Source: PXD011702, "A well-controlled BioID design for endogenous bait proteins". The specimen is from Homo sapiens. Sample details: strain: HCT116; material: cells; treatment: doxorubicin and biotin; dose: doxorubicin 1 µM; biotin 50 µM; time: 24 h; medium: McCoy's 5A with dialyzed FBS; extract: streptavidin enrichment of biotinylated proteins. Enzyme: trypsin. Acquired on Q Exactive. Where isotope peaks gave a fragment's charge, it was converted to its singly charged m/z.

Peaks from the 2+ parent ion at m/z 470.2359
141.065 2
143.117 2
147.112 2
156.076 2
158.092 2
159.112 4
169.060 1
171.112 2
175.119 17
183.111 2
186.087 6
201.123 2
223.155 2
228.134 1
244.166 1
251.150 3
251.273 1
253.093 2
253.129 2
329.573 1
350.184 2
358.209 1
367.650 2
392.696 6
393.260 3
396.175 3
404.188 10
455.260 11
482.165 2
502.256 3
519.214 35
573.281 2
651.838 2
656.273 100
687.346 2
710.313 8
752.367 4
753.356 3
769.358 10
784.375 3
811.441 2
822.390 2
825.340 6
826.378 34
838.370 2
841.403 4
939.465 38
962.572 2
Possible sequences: {"LGLHDNDR": "99%"}
Mods: none; Theoretical neutral mass: 938.4570 Da; Precursor error: +0.3 ppm; Observed mass: 938.457 Da; Residues the ladder does not order: N6-D7
Annotated peaks: 656.273: y5, 939.465: prec, 519.214: y4, 826.378: y7, 175.119: y1, 769.358: y6, 404.188: y3, 251.150: int(LH), 482.165: int(HDND), 253.093: int(HD), 143.117: a2, 171.112: b2, 158.092: y1-NH3, 223.155: int(LH-CO)